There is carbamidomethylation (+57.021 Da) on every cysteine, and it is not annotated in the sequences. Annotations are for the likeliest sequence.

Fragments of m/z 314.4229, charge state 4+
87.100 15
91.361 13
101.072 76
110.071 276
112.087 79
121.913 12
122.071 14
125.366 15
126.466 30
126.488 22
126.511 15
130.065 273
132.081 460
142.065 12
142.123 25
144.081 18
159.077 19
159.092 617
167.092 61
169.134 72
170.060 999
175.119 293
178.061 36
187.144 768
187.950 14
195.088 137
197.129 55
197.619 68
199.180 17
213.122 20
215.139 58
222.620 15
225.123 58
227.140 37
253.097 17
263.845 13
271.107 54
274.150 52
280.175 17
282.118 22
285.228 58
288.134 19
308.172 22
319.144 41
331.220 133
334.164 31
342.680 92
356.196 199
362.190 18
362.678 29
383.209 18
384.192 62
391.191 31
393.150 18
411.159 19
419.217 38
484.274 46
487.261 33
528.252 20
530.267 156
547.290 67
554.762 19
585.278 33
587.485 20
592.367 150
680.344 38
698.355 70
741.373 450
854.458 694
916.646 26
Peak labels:
110.071,imm. H
112.087,imm. R-NH3
159.092,imm. W
167.092,int. GH-CO
175.119,y1
187.144,int. TI-CO
195.088,int. GH
197.129,int. TI-H2O
215.139,int. TI
274.150,y4++
282.118,int. GHS
288.134,b2
308.172,int. LGH
331.220,y2
334.164,y5-NH3++
342.680,y5++
362.678,y6-NH3++
383.209,b3-H2O
411.159,int. GHSE
419.217,y7-NH3++
484.274,y8++
530.267,y4-NH3
547.290,y4
741.373,y6
854.458,y7
Match: WTILGHSERR - 99%
Modifications: none
Theoretical neutral mass: 1253.6629 Da
Explained intensity: 56%
Source protein: Triosephosphate isomerase (SMACR_02004, A0A8S8ZJU5)
Location: 90-99
Species: Sordaria macrospora
Observed mass: 1253.662 Da

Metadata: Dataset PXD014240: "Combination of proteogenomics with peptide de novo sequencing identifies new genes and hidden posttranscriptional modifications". The specimen is from Sordaria macrospora. Experimental condition: strain: R19027 (wild type); genotype: wild type; genome: PRJNA391581; material: mycelium; time: 7 days; medium: BMM liquid medium; method: trypsin digestion, pH 8. Proteins were cut into peptides with trypsin.